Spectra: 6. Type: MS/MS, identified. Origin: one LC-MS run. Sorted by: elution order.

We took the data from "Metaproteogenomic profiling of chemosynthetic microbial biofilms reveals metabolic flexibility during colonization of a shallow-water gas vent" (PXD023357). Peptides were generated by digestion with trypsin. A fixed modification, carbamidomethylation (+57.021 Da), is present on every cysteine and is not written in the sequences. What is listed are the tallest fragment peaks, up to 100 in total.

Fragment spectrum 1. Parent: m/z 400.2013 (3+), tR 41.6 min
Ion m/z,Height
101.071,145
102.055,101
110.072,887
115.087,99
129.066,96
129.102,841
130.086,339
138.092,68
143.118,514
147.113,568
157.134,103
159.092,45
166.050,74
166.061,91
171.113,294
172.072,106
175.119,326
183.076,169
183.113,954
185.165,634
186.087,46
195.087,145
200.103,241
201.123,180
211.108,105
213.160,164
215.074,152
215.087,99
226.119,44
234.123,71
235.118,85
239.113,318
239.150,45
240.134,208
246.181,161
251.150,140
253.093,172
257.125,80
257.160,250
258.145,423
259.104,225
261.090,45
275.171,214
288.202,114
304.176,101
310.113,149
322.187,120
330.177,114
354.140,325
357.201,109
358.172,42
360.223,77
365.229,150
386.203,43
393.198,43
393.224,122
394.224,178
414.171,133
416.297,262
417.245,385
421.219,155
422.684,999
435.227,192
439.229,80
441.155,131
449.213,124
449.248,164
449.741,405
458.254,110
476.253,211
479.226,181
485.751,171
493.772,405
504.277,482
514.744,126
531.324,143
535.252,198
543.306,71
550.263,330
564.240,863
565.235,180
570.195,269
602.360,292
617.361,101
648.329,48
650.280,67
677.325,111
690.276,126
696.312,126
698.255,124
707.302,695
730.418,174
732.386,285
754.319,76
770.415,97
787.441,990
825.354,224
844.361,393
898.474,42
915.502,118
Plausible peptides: {"VAALHGDMEQK": "very strong, 99%"}
Marked peaks: 147.113: y1 | 275.171: y2 | 138.092: y2 2+ | 535.252: y4 | 650.280: y5 | 707.302: y6 | 844.361: y7 | 422.684: y7 2+ | 479.226: y8 2+ | 514.744: y9 2+ | 550.263: y10 2+ | 171.113: b2 | 129.102: y1-H2O | 130.086: y1-NH3 | 257.160: y2-H2O | 258.145: y2-NH3 | 386.203: y3-H2O | 690.276: y6-NH3 | 414.171: y7-NH3 2+ | 143.118: a2 | 310.113: int(HGD) | 322.187: int(ALH) | 393.224: int(AALH) | 441.155: int(HGDM) | 101.071: imm. Q | 102.055: imm. E | 110.072: imm. H
Probably co-isolated: IVAQGQADKIR, charge 3, m/z 400.24; its peaks: 175.119: y1 | 213.160: b2 | 288.202: y2 | 416.297: y3 | 531.324: y4 | 602.360: y5 | 730.418: y6 | 787.441: y7 | 915.502: y8

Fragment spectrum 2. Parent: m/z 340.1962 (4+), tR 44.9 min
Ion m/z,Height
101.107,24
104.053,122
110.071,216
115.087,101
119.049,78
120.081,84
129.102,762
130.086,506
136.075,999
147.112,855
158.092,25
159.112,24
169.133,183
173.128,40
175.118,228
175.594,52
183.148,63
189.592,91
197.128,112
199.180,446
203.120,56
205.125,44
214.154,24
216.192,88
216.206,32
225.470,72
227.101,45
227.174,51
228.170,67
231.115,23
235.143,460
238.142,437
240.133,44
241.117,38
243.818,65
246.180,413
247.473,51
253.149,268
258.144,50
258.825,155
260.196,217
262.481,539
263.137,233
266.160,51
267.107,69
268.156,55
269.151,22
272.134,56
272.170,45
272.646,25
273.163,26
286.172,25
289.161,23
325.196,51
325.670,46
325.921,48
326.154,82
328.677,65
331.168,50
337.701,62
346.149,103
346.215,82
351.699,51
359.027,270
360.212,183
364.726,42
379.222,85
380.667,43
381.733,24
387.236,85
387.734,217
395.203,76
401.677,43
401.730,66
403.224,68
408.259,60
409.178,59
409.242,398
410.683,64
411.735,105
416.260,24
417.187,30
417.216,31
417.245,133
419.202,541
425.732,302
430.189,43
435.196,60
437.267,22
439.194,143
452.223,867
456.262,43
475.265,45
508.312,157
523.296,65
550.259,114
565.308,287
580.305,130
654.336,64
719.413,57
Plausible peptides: {"KEHKPVMVYVK": "very strong, 99%"}
Marked peaks: 147.112: y1 | 246.180: y2 | 409.242: y3 | 205.125: y3 2+ | 508.312: y4 | 258.144: b2 | 395.203: b3 | 523.296: b4 | 719.413: b6 | 360.212: b6 2+ | 425.732: b7 2+ | 475.265: b8 2+ | 129.102: y1-H2O | 130.086: y1-NH3 | 228.170: y2-H2O | 240.133: b2-H2O | 241.117: b2-NH3 | 189.592: b3-NH3 2+ | 253.149: b4-H2O 2+ | 351.699: b6-NH3 2+ | 417.216: b7-NH3 2+ | 101.107: a1 | 456.262: int(KPVM) | 104.053: imm. M | 110.071: imm. H | 136.075: imm. Y

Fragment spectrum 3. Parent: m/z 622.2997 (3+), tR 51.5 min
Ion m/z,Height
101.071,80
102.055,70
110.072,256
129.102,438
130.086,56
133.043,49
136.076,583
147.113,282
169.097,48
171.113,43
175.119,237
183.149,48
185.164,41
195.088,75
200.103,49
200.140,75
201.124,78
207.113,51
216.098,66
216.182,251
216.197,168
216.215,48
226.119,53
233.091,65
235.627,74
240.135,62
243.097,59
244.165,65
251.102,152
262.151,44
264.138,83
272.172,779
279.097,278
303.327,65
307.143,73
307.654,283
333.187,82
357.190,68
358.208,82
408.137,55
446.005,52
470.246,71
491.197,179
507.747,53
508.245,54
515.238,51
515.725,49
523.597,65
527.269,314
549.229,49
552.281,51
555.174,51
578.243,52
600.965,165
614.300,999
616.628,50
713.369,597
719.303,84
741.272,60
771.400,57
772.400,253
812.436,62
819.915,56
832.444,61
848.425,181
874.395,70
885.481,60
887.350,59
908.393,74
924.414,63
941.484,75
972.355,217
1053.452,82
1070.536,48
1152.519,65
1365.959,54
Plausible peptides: {"YDEM(ox)IKQEVVSGHASR": "very strong, 99%"}
Marked peaks: 175.119: y1 | 262.151: y2 | 333.187: y3 | 470.246: y4 | 235.627: y4 2+ | 527.269: y5 | 264.138: y5 2+ | 614.300: y6 | 307.654: y6 2+ | 713.369: y7 | 357.190: y7 2+ | 812.436: y8 | 941.484: y9 | 279.097: b2 | 408.137: b3 | 555.174: b4 | 924.414: b7 | 1053.452: b8 | 1152.519: b9 | 251.102: a2 | 600.965: precursor-CH4SO 3+ | 616.628: precursor-NH3 3+ | 195.088: int(GH) | 101.071: imm. Q | 102.055: imm. E | 110.072: imm. H | 136.076: imm. Y

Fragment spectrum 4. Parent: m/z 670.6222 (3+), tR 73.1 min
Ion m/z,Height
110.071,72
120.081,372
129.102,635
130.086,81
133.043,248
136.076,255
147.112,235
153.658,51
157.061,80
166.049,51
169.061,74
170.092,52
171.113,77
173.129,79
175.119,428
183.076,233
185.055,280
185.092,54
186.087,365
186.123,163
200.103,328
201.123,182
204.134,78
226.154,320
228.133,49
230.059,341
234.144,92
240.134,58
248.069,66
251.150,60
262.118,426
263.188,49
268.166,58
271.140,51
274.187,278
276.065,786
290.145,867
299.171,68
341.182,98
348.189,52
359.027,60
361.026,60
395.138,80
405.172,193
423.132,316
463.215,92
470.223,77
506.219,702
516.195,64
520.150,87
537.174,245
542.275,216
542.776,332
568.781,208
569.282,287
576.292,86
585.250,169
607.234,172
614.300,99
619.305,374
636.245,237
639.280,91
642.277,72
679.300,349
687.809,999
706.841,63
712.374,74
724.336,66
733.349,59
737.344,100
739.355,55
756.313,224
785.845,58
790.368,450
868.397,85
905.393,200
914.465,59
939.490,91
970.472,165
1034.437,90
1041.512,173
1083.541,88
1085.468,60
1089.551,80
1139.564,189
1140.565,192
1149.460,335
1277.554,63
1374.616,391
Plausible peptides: {"CDFNVPKDEDGNITDDR": "very strong, 99%"}
Marked peaks: 175.119: y1 | 290.145: y2 | 405.172: y3 | 506.219: y4 | 619.305: y5 | 733.349: y6 | 790.368: y7 | 905.393: y8 | 1034.437: y9 | 1149.460: y10 | 1277.554: y11 | 639.280: y11 2+ | 1374.616: y12 | 687.809: y12 2+ | 737.344: y13 2+ | 276.065: b2 | 423.132: b3 | 537.174: b4 | 636.245: b5 | 679.300: y12-NH3 2+ | 785.845: y14-NH3 2+ | 520.150: b4-NH3 | 133.043: a1 | 248.069: a2 | 395.138: a3 | 226.154: int(PK) | 228.133: int(NI) | 262.118: int(FN) | 341.182: int(PKD) | 470.223: int(PKDE) | 585.250: int(PKDED) | 120.081: imm. F

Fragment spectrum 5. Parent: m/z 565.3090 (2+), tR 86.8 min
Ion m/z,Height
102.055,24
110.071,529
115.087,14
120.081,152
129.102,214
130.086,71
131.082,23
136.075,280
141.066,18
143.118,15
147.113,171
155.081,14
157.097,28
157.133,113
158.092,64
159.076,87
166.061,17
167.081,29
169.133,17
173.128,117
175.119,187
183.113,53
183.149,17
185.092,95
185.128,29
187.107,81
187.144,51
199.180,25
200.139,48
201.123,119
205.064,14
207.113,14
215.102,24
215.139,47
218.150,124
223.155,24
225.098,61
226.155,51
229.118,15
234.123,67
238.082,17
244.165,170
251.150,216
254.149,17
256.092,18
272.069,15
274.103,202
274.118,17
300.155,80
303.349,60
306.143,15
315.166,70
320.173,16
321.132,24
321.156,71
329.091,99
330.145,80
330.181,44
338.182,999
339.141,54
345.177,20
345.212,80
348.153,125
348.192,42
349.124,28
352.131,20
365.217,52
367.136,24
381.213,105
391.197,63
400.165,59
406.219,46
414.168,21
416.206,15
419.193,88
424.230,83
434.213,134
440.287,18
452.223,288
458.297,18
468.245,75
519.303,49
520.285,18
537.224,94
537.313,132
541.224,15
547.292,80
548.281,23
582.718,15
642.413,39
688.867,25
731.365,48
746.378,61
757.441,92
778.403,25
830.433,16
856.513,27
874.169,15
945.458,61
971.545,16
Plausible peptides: {"TGDVDAILTPK": "strong, 90%"}
Marked peaks: 147.113: y1 | 244.165: y2 | 345.212: y3 | 458.297: y4 | 642.413: y6 | 757.441: y7 | 856.513: y8 | 971.545: y9 | 159.076: b2 | 274.103: b3 | 129.102: y1-H2O | 130.086: y1-NH3 | 226.155: y2-H2O | 440.287: y4-H2O | 141.066: b2-H2O | 256.092: b3-H2O | 541.224: b6-H2O | 131.082: a2

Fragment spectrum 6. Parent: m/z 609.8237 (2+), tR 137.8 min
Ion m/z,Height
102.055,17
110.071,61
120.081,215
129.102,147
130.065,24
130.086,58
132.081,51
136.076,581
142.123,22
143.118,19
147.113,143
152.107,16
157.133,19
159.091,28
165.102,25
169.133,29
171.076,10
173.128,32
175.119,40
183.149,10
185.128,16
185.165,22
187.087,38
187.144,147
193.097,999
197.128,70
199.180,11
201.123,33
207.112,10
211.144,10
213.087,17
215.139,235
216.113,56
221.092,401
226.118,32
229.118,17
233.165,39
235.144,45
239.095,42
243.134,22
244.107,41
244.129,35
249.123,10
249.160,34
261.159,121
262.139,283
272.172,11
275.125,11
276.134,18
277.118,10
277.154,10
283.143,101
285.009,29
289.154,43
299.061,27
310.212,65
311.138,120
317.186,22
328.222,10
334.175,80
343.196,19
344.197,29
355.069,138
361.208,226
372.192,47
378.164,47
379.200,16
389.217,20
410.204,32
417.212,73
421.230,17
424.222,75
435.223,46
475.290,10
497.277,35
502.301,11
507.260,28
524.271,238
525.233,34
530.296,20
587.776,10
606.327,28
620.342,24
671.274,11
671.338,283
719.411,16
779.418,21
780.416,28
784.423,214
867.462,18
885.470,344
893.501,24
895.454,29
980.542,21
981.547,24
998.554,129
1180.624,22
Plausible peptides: {"GYLTIFYVDK": "very strong, 99%"}
Marked peaks: 147.113: y1 | 262.139: y2 | 361.208: y3 | 524.271: y4 | 671.338: y5 | 784.423: y6 | 885.470: y7 | 998.554: y8 | 221.092: b2 | 334.175: b3 | 435.223: b4 | 129.102: y1-H2O | 130.086: y1-NH3 | 244.129: y2-H2O | 343.196: y3-H2O | 867.462: y7-H2O | 980.542: y8-H2O | 417.212: b4-H2O | 530.296: b5-H2O | 193.097: a2 | 187.144: int(LT-CO) | 197.128: int(LT-H2O) | 215.139: int(LT) | 233.165: int(IF-CO) | 249.160: int(YL-CO) | 261.159: int(IF) | 277.154: int(YL) | 283.143: int(FY-CO) | 310.212: int(LTI-H2O) | 311.138: int(FY) | 328.222: int(LTI) | 378.164: int(YVD) | 410.204: int(FYV) | 424.222: int(IFY) | 475.290: int(LTIF) | 525.233: int(FYVD) | 120.081: imm. F | 136.076: imm. Y | 981.547: y8-H2O 13C